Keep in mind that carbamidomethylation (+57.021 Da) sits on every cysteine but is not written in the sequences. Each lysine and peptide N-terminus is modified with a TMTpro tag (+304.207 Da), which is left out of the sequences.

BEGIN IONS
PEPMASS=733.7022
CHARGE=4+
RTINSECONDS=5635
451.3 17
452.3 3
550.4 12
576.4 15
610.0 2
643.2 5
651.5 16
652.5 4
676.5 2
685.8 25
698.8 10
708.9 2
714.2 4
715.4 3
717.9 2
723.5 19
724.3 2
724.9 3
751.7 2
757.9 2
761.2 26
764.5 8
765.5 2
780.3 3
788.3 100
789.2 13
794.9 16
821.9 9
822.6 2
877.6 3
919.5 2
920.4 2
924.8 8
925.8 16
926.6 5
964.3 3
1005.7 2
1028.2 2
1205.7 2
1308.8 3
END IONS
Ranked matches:
- DKTEKPDTVQLLTVK, 0.99
Chemical formula: C107[13C]28H231N23[15N]8O38; Bonds covered: 9 of 14; Protein: A-kinase anchor protein 12 (AKAP12, Q02952); Location: 188-202; Species: Homo sapiens; Precursor neutral mass: 2930.780 Da
Peak assignments:
451.3 → y1+
550.4 → y2+
651.5 → y3+
764.5 → y4+
877.6 → y5+
1005.7 → y6+
1205.7 → y8+
925.8 → y11++
757.9 → b5++
576.4 → b7+++
964.3 → b9++
1028.2 → b10++
685.8 → b10+++
723.5 → b11+++
761.2 → b12+++
794.9 → b13+++
452.3 → y1+ 13C
652.5 → y3+ 13C
765.5 → y4+ 13C

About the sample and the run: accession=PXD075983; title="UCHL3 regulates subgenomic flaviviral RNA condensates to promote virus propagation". Derived from Homo sapiens. Sample conditions: strain: HEK293; material: streptavidin pulldown of cell lysate; extract: biotinylated proteins (BASU proximity labelling, streptavidin enrichment); mixed conditions: ZIKV sfRNA-BoxB or control RNA motif, Zika virus or mock infection. Enzymatic digestion was performed using trypsin. Instrument: Q Exactive HF, CID. The fragment scans are low resolution (about ±0.5 m/z).